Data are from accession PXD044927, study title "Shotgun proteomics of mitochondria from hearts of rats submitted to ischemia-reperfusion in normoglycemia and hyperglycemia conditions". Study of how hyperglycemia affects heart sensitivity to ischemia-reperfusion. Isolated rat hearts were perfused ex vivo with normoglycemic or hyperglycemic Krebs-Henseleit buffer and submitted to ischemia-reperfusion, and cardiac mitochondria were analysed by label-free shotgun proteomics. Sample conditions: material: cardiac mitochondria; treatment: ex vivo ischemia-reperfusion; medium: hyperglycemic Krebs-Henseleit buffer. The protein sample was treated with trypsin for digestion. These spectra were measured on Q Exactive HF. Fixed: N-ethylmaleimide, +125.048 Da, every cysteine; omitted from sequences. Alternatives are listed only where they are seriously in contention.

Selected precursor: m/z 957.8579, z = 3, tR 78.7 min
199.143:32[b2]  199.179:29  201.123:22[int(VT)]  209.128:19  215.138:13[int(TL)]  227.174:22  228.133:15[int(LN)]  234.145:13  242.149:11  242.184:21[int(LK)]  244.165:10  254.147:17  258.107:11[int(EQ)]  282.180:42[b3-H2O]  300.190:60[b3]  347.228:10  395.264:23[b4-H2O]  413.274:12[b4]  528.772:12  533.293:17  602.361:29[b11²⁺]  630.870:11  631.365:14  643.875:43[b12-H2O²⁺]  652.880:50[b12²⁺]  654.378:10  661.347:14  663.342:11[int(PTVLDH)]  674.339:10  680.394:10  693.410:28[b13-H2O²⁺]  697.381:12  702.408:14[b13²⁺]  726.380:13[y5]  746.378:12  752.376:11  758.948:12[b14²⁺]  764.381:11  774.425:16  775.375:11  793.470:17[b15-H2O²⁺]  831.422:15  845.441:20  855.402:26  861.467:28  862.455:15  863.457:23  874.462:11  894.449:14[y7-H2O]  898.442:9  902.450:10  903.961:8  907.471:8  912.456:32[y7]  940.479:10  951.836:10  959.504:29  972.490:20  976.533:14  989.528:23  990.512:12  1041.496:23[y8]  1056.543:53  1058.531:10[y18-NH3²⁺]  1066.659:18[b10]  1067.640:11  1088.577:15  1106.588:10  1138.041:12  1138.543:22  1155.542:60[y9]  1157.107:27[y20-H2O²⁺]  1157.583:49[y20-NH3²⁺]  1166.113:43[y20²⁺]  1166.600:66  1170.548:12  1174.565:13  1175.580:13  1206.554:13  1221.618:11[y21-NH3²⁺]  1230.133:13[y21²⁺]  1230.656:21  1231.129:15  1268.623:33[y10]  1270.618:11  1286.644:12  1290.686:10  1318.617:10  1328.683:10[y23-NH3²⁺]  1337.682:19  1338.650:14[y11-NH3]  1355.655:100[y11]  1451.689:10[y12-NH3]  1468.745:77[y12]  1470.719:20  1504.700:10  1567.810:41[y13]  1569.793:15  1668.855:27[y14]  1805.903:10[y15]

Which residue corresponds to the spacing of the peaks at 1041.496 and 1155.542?
The spacing of 114.046 matches asparagine (N), whose residue mass is 114.043.

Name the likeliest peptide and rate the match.
VVTLKPTVLDHTVISLNEGEQYLFR - 99%

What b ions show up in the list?
b2, b3, b4, b10, b11, b12, b13 and b14.